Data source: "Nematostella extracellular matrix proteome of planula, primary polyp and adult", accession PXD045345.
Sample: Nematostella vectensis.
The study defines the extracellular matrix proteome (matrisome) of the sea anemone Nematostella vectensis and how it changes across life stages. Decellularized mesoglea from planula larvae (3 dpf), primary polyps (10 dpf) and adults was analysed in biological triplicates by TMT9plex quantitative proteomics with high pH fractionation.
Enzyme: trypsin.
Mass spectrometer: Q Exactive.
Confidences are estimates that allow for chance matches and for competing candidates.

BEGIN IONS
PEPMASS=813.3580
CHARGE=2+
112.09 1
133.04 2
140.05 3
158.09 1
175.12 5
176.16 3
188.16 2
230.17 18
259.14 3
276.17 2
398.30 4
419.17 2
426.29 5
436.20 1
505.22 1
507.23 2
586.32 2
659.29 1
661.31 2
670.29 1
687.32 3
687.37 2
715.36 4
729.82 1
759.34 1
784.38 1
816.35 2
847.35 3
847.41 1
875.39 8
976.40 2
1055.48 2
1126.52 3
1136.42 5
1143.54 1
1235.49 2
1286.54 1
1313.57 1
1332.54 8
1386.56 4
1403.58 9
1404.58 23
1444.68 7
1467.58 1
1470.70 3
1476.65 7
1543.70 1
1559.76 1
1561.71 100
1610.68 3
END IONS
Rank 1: [TMT6plex]-PVC[Carbamidomethyl]EC[Carbamidomethyl]PM[Oxidation]AC[Carbamidomethyl]TR
Match confidence: likely, 80%
Other possibilities: [TMT6plex]-PVC[Carbamidomethyl]EC[Carbamidomethyl]P[Oxidation]MAC[Carbamidomethyl]TR - unlikely, 20%
Protein's organism: Nematostella vectensis
Labelled peaks (best match):
- y1, 175.12
- y2, 276.17
- y3, 436.20
- y4, 507.23
- b2, 426.29
- b3, 586.32
- b4, 715.36
- b5, 875.39
- y1-17, 158.09
- y2-17, 259.14
- y3-17, 419.17
- y6-64, 687.32
- y7-64, 847.35
- y8-64, 976.40
- y9-64, 1136.42
- y10-64, 1235.49
- b7-64, 1055.48
- b8-64, 1126.52
- b9-64, 1286.54
- b9-18, 1332.54
- a2, 398.30
- a4, 687.37
- Imm-R-17, 112.09
- Imm-C(cam), 133.04
- intact tag, 230.17